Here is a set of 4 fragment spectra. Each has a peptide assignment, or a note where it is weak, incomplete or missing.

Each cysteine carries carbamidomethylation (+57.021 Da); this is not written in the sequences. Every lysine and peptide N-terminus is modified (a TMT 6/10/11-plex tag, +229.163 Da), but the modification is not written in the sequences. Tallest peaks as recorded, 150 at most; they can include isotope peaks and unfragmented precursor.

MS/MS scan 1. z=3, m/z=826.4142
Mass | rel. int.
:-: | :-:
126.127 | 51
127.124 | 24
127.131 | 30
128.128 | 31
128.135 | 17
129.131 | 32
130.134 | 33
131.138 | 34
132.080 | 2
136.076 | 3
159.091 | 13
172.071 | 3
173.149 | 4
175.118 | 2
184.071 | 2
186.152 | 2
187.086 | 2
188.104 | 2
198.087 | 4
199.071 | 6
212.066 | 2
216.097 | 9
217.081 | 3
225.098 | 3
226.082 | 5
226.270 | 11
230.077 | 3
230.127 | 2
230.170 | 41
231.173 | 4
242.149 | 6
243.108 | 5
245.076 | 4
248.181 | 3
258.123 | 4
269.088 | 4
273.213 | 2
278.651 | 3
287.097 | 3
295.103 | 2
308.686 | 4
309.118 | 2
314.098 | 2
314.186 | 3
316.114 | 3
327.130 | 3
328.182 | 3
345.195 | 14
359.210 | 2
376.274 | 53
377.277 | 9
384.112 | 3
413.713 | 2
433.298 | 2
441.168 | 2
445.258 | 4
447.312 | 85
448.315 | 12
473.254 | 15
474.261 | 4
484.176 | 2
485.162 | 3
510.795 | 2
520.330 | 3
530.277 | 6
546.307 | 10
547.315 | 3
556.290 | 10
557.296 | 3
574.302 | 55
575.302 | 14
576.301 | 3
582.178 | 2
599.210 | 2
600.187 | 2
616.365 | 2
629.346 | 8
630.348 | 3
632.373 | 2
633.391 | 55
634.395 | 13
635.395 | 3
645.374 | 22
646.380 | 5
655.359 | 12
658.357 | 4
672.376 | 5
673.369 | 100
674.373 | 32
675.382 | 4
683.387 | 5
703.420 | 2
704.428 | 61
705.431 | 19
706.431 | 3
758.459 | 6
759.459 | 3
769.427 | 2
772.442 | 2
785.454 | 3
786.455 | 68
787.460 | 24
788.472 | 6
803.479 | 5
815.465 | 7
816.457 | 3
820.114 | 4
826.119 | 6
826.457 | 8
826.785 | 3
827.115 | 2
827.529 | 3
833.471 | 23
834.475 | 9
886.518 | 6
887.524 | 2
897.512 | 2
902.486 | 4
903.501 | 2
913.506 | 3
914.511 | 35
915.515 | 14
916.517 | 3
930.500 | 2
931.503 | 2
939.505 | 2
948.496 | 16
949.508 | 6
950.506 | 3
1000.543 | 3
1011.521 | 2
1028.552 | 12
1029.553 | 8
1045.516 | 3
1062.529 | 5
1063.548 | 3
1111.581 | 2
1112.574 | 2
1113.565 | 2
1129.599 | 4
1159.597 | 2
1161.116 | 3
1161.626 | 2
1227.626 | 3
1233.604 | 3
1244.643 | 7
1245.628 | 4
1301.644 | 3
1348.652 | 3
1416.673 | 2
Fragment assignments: {"126.13": "reporter", "127.12": "reporter", "127.13": "reporter", "128.13": "reporter", "128.14": "reporter", "129.13": "reporter", "130.13": "reporter", "131.14": "reporter", "159.09": "imm(W)", "172.07": "internal GN", "188.10": "internal NT-CO", "198.09": "internal NT-H2O", "199.07": "internal TD-H2O", "216.10": "internal NT", "217.08": "internal TD", "230.08": "internal NN[Deamidated]", "230.13": "internal AW-CO", "230.17": "whole tag", "231.17": "whole tag 13C", "242.15": "internal IQ", "243.11": "internal QN", "245.08": "internal N[Deamidated]E", "258.12": "internal AW", "287.10": "internal DGN", "308.69": "y3-NH3++", "316.11": "internal N[Deamidated]EA", "345.20": "b1", "376.27": "y1", "377.28": "y1 13C", "445.26": "a2", "447.31": "y2", "448.32": "y2 13C", "473.25": "b2", "474.26": "b2 13C", "546.31": "a3", "547.32": "a3 13C", "556.29": "b3-H2O", "557.30": "b3-H2O 13C", "574.30": "b3", "575.30": "b3 13C", "576.30": "b3 13C2", "616.37": "y3-NH3", "633.39": "y3", "634.40": "y3 13C", "635.40": "y3 13C2", "645.37": "a4", "646.38": "a4 13C", "655.36": "b4-H2O", "673.37": "b4", "674.37": "b4 13C", "675.38": "b4 13C2", "704.43": "y4", "705.43": "y4 13C", "706.43": "y4 13C2", "758.46": "a5", "759.46": "a5 13C", "769.43": "b5-NH3", "786.46": "b5", "787.46": "b5 13C", "815.47": "y5-H2O", "833.47": "y5", "834.48": "y5 13C", "886.52": "a6", "887.52": "a6 13C", "914.51": "b6", "915.52": "b6 13C", "916.52": "b6 13C2", "948.50": "y6", "949.51": "y6 13C", "950.51": "y6 13C2", "1011.52": "b7-NH3", "1028.55": "b7", "1029.55": "b7 13C", "1045.52": "y7-NH3", "1062.53": "y7", "1111.58": "b8-H2O", "1129.60": "b8", "1233.60": "y9", "1301.64": "b10"}
Top hit: DQTVIQNTDGNNN[Deamidated]EAWAK - 0.98

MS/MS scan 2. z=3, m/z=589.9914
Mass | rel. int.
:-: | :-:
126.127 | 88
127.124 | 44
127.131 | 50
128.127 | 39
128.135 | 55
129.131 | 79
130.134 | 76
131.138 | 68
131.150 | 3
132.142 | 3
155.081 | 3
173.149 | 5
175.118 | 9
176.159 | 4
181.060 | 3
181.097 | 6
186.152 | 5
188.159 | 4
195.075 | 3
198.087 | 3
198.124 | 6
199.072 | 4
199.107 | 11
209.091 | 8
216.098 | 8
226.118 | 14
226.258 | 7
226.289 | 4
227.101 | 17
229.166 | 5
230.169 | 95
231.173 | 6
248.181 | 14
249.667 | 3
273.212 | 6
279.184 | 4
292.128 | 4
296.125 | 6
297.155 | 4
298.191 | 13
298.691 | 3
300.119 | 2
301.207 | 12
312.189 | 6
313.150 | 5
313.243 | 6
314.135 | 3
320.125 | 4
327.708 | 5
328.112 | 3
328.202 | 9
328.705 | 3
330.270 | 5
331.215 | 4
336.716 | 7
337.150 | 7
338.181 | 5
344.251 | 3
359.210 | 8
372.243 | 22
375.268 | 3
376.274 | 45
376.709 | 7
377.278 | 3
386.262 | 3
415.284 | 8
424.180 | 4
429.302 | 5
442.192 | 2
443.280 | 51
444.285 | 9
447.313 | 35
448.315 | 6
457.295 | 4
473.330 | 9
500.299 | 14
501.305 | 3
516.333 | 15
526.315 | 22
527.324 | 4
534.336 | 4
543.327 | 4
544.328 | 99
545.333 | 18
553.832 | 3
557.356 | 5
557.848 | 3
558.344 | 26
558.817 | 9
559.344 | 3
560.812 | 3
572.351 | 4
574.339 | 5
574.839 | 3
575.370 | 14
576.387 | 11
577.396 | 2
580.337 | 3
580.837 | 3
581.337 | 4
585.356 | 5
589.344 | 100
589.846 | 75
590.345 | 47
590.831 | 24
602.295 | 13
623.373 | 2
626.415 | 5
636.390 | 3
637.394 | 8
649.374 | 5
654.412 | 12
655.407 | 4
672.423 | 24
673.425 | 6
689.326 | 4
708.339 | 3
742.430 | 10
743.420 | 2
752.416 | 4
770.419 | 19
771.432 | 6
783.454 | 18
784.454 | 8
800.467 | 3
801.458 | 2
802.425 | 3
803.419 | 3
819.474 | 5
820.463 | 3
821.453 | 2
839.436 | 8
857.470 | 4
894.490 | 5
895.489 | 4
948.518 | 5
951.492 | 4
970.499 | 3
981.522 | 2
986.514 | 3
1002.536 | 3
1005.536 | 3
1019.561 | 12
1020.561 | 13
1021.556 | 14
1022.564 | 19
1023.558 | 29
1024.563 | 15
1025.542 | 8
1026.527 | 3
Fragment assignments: none
Top hit: no reliable match

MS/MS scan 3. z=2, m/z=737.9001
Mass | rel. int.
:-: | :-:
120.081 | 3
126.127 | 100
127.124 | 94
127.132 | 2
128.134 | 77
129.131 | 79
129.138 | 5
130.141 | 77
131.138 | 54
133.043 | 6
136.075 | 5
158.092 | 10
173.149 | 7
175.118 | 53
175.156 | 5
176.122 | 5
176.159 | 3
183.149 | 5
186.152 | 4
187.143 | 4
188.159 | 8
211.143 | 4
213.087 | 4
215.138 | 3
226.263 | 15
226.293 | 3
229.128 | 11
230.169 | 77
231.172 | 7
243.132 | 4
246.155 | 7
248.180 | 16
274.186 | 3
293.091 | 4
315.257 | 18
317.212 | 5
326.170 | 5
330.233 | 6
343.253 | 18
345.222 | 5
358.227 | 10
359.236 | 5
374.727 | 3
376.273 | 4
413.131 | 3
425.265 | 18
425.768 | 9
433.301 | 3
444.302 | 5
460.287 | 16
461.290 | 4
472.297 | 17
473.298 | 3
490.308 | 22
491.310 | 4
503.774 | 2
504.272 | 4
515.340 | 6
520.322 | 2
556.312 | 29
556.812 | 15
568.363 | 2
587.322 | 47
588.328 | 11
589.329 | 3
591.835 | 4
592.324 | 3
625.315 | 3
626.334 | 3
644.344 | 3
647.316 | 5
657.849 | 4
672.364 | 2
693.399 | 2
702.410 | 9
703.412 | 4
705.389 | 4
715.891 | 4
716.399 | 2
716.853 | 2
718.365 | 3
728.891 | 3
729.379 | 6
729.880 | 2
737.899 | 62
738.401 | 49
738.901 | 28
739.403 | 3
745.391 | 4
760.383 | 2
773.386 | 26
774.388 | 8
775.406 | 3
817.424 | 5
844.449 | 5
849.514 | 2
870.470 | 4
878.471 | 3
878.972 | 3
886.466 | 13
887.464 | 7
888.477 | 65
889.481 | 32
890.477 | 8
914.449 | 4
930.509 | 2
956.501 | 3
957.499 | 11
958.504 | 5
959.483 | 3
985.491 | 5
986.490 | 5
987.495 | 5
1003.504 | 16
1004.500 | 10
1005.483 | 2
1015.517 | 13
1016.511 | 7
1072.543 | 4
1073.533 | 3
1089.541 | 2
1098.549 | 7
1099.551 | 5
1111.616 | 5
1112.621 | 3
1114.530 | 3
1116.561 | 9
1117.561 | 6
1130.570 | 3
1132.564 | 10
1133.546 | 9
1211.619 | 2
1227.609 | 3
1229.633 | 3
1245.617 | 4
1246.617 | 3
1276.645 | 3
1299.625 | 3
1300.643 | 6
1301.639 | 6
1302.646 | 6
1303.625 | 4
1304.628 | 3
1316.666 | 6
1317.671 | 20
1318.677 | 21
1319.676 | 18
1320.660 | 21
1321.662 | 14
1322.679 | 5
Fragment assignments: {"126.13": "reporter", "127.12": "reporter", "127.13": "reporter", "128.13": "reporter", "129.13": "reporter", "129.14": "reporter", "130.14": "reporter", "131.14": "reporter", "158.09": "y1-NH3", "175.12": "y1", "176.12": "y1 13C", "187.14": "internal TI-CO", "215.14": "internal TI", "229.13": "y2-NH3", "230.17": "whole tag", "231.17": "whole tag 13C", "243.13": "internal EI", "246.16": "y2", "315.26": "a1", "343.25": "b1", "359.24": "y3", "444.30": "a2", "460.29": "y4", "461.29": "y4 13C", "472.30": "b2", "473.30": "b2 13C", "587.32": "b3", "588.33": "b3 13C", "589.33": "b3 13C2", "626.33": "b4-H2O", "644.34": "b4", "702.41": "y6", "703.41": "y6 13C", "728.89": "prec-H2O++", "737.90": "prec++", "738.40": "prec++ 13C", "738.90": "prec++ 13C2", "739.40": "prec++ 13C3", "745.39": "a5", "773.39": "b5", "774.39": "b5 13C", "870.47": "y8-H2O", "886.47": "b6", "887.46": "b6 13C", "888.48": "y8", "889.48": "y8 13C", "890.48": "y8 13C2", "985.49": "y9-H2O", "986.49": "y9-H2O 13C", "987.50": "y9-H2O 13C2", "1003.50": "y9", "1004.50": "y9 13C", "1015.52": "b7", "1098.55": "b8-H2O", "1099.55": "b8-H2O 13C", "1114.53": "y10-H2O", "1116.56": "b8", "1117.56": "b8 13C", "1229.63": "b9"}
Top hit: LEN[Deamidated]GEIETIAR - 0.99

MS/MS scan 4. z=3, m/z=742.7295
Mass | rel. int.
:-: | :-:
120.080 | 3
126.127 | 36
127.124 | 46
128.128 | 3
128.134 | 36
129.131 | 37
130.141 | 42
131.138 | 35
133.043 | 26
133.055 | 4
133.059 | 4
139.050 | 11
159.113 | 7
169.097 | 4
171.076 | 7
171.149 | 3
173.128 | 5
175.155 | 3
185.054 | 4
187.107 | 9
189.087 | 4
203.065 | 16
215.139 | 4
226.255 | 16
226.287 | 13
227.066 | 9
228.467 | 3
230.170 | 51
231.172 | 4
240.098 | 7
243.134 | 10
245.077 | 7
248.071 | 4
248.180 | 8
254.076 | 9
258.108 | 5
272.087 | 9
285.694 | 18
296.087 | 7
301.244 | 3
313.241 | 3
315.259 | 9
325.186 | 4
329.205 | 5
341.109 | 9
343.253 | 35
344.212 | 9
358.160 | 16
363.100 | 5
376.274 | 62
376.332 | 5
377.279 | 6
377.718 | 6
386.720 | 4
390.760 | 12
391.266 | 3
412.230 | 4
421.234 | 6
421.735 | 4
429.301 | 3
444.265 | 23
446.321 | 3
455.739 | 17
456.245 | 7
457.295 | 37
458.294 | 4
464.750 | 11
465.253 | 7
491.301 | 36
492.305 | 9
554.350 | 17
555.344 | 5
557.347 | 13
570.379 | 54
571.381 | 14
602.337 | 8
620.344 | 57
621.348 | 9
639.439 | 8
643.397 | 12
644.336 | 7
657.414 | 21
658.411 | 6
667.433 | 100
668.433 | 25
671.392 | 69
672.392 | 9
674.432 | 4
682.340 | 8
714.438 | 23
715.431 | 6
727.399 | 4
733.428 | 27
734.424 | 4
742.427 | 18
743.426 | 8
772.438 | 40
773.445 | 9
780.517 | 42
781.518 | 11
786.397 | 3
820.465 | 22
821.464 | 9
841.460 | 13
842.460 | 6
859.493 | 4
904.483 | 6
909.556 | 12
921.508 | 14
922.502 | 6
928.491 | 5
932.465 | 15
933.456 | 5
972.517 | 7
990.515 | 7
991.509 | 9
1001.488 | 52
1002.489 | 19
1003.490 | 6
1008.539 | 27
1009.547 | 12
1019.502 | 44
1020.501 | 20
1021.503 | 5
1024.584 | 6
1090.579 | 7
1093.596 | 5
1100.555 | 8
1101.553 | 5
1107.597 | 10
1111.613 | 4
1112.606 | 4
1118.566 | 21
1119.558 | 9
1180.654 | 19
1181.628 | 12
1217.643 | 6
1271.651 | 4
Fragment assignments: {"126.13": "reporter", "127.12": "reporter", "128.13": "reporter", "128.13": "reporter", "129.13": "reporter", "130.14": "reporter", "131.14": "reporter", "133.04": "imm(C(cam))", "159.11": "internal SV-CO", "169.10": "internal SV-H2O", "171.08": "internal ST-H2O", "185.05": "internal SD-H2O", "187.11": "internal SV", "189.09": "internal ST", "203.07": "internal SD", "215.14": "internal LE-CO", "227.07": "internal ED-H2O", "230.17": "whole tag", "231.17": "whole tag 13C", "243.13": "internal LE", "245.08": "internal ED", "248.07": "internal CS", "344.21": "b1", "358.16": "internal LED", "376.27": "y1", "377.28": "y1 13C", "429.30": "a2", "457.30": "b2", "458.29": "b2 13C", "491.30": "y2", "492.31": "y2 13C", "570.38": "b3", "571.38": "b3 13C", "602.34": "y3-H2O", "620.34": "y3", "621.35": "y3 13C", "657.41": "b4", "733.43": "y4", "772.44": "b5", "773.45": "b5 13C", "820.47": "y5", "821.46": "y5 13C", "904.48": "y6-NH3", "921.51": "y6", "932.47": "b6", "991.51": "y7-NH3", "1001.49": "b7-H2O", "1002.49": "b7-H2O 13C", "1003.49": "b7-H2O 13C2", "1008.54": "y7", "1009.55": "y7 13C", "1019.50": "b7", "1020.50": "b7 13C", "1021.50": "b7 13C2", "1090.58": "y8-NH3", "1100.56": "b8-H2O", "1101.55": "b8-H2O 13C", "1107.60": "y8", "1118.57": "b8", "1217.64": "b9"}
Top hit: NLLSDCSVVSTSLEDK selected as M+1 - 0.99

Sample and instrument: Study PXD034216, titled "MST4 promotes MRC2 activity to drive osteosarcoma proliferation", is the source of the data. Material from Homo sapiens was analysed. The sample: strain: SaOS-2; material: osteosarcoma cells; tmt mix: MST4 overexpression and empty vector control, three replicates each. Digest: trypsin. Acquired on Orbitrap Fusion with HCD.